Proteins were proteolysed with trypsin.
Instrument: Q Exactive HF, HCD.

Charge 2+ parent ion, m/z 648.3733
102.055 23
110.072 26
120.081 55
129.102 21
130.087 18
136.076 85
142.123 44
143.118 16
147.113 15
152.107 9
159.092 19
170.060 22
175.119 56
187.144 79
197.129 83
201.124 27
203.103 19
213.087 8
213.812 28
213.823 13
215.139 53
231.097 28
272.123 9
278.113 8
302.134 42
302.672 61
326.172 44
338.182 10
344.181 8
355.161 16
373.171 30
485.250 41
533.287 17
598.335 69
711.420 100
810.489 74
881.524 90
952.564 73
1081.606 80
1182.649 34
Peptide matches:
- ITEAAVLLFYR [0.99]
Mods: none; Calculated monoisotopic mass: 1294.7285 Da; Precursor mass error: +2.7 ppm; Explained intensity: 77%; Bonds covered: 10 of 10; Precursor neutral mass: 1294.732 Da; Residues whose order the peaks leave open: none
Assigned peaks:
102.055 23 immonium E
110.072 26 ?
120.081 55 immonium F
129.102 21 ?
130.087 18 ?
136.076 85 immonium Y
142.123 44 ?
143.118 16 ?
147.113 15 ?
152.107 9 ?
159.092 19 ?
170.060 22 ?
175.119 56 y1+
187.144 79 a2+
197.129 83 b2-H2O+
201.124 27 ?
203.103 19 int. TE-CO
213.087 8 int. TE-H2O
213.812 28 ?
213.823 13 ?
215.139 53 b2+
231.097 28 int. TE
272.123 9 int. EAA
278.113 8 ?
302.134 42 int. TEA
302.672 61 ?
326.172 44 b3-H2O+
338.182 10 y2+
344.181 8 b3+
355.161 16 ?
373.171 30 int. TEAA
485.250 41 y3+
533.287 17 ?
598.335 69 y4+
711.420 100 y5+
810.489 74 y6+
881.524 90 y7+
952.564 73 y8+
1081.606 80 y9+
1182.649 34 y10+